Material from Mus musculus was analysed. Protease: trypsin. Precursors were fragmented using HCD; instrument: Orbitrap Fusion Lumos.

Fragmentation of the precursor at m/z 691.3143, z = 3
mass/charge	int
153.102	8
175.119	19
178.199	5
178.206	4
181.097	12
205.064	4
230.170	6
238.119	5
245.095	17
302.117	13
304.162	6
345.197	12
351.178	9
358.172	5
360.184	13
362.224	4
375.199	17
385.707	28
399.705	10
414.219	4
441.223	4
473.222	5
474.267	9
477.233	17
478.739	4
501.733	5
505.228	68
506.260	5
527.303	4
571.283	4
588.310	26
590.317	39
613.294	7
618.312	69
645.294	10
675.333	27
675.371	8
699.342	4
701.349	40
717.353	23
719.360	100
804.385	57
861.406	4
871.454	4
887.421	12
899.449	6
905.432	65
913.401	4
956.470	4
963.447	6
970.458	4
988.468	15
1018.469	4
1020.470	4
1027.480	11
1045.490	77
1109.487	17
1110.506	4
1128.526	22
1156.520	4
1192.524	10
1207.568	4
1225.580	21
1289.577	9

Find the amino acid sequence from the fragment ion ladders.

Since the precursor at m/z 691.3143 has charge 3+, its neutral mass is 2070.921 Da.

y series, C-terminal residue first, counted from water plus a proton (19.018):
y1 175.119: +156.101 = R
y2 304.162: +129.043 = E
y3 375.199: +71.037 = A
y4 474.267: +99.068 = V
y5 588.310: +114.043 = N
y6 717.353: +129.043 = E
y7 804.385: +87.032 = S
y8 905.432: +101.047 = T
y10 1109.487: +204.055 = a gap, perhaps G + M(+15.99)
MH+ - last y ion: 962.44 = a gap that this step does not resolve

b series, reading in from the N-terminus, initial value a proton (1.007):
b1 345.197: +344.190 = D with the terminal +229.16
b2 505.228: +160.031 = C(+57.02)
b3 618.312: +113.084 = L/I
b4 719.360: +101.048 = T
b6 963.447: +244.087 = a gap, perhaps D + E, or M(+15.99) + P
b7 1020.470: +57.023 = G

b 1020.470 plus y 905.432 differs from the neutral mass plus two protons by 147.03 = M(+15.99)

Partial sequence: [TMT6plex]-DC[Carbamidomethyl]LT<244.087>GM[Oxidation]TSENVAER. Leu and Ile weigh the same, so both are written L.

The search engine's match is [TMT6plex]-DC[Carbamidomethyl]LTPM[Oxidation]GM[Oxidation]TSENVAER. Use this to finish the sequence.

- PM[Oxidation]: calculated 244.088, observed 244.087
Calculated mass 2070.922 Da; observed 2070.921 Da.

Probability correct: 99%
Matched peaks: 719.360 b4; 1045.490 y10-64; 618.312 b3; 505.228 b2; 905.432 y8; 804.385 y7; 701.349 b4-18; 590.317 a3; 588.310 y5; 717.353 y6; 175.119 y1; 1109.487 y10; 245.095 internal-PM[Oxidation]; 375.199 y3; 477.233 a2; 988.468 y9-64; 302.117 internal-PM[Oxidation]G; 345.197 b1; 887.421 y8-18; 1192.524 y11-64; 1289.577 y12-64; 474.267 y4; 230.170 cleaved tag; 899.449 b6-64; 304.162 y2; 963.447 b6; 358.172 y3-17; 699.342 y6-18; 1020.470 b7; 205.064 internal-M[Oxidation]G; 956.470 b7-64; 571.283 y5-17